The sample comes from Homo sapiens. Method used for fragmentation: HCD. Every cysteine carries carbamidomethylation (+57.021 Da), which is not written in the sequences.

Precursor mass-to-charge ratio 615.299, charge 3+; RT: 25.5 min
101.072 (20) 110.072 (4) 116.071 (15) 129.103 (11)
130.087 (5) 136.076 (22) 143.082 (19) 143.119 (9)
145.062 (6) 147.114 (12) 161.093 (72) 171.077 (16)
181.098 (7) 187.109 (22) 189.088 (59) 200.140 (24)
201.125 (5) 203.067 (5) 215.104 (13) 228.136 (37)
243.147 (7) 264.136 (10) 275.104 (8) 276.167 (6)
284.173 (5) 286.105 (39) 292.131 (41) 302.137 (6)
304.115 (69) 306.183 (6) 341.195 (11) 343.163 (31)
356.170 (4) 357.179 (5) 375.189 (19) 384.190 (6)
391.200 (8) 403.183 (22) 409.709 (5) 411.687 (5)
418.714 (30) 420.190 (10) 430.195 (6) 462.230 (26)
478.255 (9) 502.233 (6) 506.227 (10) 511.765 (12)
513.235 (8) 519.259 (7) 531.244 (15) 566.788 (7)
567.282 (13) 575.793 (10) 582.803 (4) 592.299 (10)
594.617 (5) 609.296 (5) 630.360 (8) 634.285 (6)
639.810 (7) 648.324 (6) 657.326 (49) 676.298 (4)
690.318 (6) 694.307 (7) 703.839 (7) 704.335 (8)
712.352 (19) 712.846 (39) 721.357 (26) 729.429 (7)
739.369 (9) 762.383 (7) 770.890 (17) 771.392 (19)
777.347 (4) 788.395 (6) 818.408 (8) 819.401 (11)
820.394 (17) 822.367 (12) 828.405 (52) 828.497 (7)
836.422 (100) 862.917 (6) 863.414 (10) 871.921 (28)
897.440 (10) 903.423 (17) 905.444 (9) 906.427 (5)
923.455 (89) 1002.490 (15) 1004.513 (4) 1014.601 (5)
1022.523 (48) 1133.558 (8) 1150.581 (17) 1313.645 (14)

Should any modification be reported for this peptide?
No, nothing to report.

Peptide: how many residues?
Peptide length = 16 residues.

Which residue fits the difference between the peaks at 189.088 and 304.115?
The observed gap, 115.027, agrees with the residue mass of aspartate (D), 115.027.

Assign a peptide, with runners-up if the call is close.
1. TSDVQYQVSPFNHGHK | near certain

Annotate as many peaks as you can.
immonium Q = 101.072 | immonium H = 110.072 | y1-H2O = 129.103 | y1-NH3 = 130.087 | immonium Y = 136.076 | y1 = 147.114 | a2 = 161.093 | b2-H2O = 171.077 | int. VS = 187.109 | b2 = 189.088 | int. VQ-CO = 200.140 | int. SD = 203.067 | int. DV = 215.104 | int. VQ = 228.136 | int. QY-CO = 264.136 | y2 = 284.173 | b3-H2O = 286.105 | int. QY = 292.131 | int. SDV = 302.137 | b3 = 304.115 | y3 = 341.195 | int. DVQ = 343.163 | a4 = 375.189 | int. VQY = 391.200 | b4 = 403.183 | y7²⁺ = 418.714 | int. QYQ = 420.190 | int. SDVQ = 430.195 | y8²⁺ = 462.230 | y4 = 478.255 | int. DVQY = 506.227 | y9²⁺ = 511.765 | b5-H2O = 513.235 | int. VQYQ = 519.259 | b5 = 531.244 | y10-H2O²⁺ = 566.788 | y10-NH3²⁺ = 567.282 | y10²⁺ = 575.793 | y5 = 592.299 | precursor-H2O³⁺ = 609.296 | y11-H2O²⁺ = 648.324 | y11²⁺ = 657.326 | b6-H2O = 676.298 | int. PFNHGH = 690.318 | b6 = 694.307 | y12-H2O²⁺ = 712.352 | y12-NH3²⁺ = 712.846 | y12²⁺ = 721.357 | y6 = 739.369 | y13-NH3²⁺ = 762.383 | y13²⁺ = 770.890 | y13²⁺ M+1 = 771.392 | y7-NH3 = 819.401 | b7 = 822.367 | y14²⁺ = 828.405 | y7 = 836.422 | y15-H2O²⁺ = 862.917 | y15-NH3²⁺ = 863.414 | y15²⁺ = 871.921 | b8-H2O = 903.423 | y8-H2O = 905.444 | y8-NH3 = 906.427 | y8 = 923.455 | y9-H2O = 1004.513 | y9 = 1022.523 | y10-NH3 = 1133.558 | y10 = 1150.581 | y11 = 1313.645

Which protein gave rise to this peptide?
Delta-1-pyrroline-5-carboxylate dehydrogenase, mitochondrial (ALDH4A1, P30038), residues 75 to 90.